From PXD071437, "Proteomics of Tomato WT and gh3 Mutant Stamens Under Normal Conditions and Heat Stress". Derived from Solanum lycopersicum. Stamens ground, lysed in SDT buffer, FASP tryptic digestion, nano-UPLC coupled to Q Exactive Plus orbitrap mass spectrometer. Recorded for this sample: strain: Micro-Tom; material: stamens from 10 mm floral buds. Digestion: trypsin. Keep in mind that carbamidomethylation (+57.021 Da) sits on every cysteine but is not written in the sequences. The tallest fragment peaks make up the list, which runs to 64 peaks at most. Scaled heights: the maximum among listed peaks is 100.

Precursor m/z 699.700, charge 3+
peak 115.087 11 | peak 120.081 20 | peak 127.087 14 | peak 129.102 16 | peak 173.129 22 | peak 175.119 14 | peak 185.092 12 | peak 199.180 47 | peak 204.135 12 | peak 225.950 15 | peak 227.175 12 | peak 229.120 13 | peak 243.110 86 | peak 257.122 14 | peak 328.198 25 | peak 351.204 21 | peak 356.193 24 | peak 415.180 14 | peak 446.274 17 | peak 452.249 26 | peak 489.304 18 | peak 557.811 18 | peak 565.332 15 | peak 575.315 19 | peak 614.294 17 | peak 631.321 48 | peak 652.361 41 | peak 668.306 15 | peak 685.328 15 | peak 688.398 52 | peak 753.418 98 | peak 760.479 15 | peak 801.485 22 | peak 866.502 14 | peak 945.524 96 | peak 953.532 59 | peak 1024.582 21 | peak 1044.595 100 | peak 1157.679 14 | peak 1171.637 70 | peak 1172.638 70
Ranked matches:
1. AANFNIALDDVSITSLTFGK 99%
Elemental formula: C94H149N23O31
Explained intensity: 36%
Observed mass: 2096.078 Da
Residues whose order the peaks leave open: A1-N3, F4-I6, A7-V11, G19-K20
Assigned peaks: 115.087 (a2+) | 120.081 (Imm-F) | 129.102 (y1-H2O+) | 204.135 (y2+) | 257.122 (b3+) | 351.204 (y3+) | 415.180 (internal ALDD) | 452.249 (y4+) | 565.332 (y5+) | 575.315 (y11-H2O++) | 614.294 (b6-NH3+) | 631.321 (b6+) | 652.361 (y6+) | 685.328 (b7-NH3+) | 753.418 (y7+) | 866.502 (y8+) | 953.532 (y9+)